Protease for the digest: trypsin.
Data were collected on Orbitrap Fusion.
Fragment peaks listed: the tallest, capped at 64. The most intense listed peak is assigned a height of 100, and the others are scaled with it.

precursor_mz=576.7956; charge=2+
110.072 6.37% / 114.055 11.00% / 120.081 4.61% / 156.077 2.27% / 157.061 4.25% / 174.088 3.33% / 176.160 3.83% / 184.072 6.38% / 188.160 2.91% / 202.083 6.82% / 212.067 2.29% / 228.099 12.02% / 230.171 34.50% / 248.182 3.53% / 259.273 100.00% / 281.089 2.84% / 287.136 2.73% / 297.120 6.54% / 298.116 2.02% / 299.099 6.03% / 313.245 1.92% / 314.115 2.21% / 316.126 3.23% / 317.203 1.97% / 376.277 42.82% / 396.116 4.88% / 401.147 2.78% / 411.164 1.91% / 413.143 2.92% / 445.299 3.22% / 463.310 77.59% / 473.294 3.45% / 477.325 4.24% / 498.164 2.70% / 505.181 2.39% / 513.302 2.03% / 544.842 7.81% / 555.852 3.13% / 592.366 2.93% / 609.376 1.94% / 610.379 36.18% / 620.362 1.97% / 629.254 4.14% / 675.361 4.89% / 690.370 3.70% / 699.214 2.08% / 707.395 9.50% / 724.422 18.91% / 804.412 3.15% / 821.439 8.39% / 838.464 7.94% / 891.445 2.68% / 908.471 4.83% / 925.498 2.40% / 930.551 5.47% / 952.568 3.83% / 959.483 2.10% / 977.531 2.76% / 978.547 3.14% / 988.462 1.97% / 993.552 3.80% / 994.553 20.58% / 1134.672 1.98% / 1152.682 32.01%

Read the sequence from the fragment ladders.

Precursor m/z = 576.7956, charge = 2+, neutral mass = 1151.577 Da.

The y-ion series, read from the C-terminus, with a start of 19.018 (water plus a proton):
y1 376.277: +357.259 = K(+229.16)
y2 463.310: +87.033 = S
y3 610.379: +147.069 = F
y4 724.422: +114.043 = N
y5 838.464: +114.042 = N
y6 925.498: +87.034 = S
Spacing between the final y ion and MH+: 227.09 = residues left unassigned

The b ions, taken from the N-terminus, build up from a proton (1.007):
b1 114.055: +113.048 = A with the terminal +42.01
b2 228.099: +114.044 = N

The assignment is [Acetyl]-ANSNNFSK[TMT6plex], and calculation gives its mass as 1151.577 Da.

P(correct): 99%
Identified fragments: 114.055: b(1)+, 120.081: imm(F), 174.088: internal NS-CO, 184.072: internal NS-H2O, 202.083: internal NS, 228.099: b(2)+, 230.171: intact tag, 287.136: a(3)+, 297.120: b(3)-H2O+, 298.116: internal NSN-H2O, 316.126: internal NSN, 376.277: y(1)+, 411.164: b(4)-H2O+, 445.299: y(2)-H2O+, 463.310: y(2)+, 592.366: y(3)-H2O+, 610.379: y(3)+, 707.395: y(4)-NH3+, 724.422: y(4)+, 821.439: y(5)-NH3+, 838.464: y(5)+, 908.471: y(6)-NH3+, 925.498: y(6)+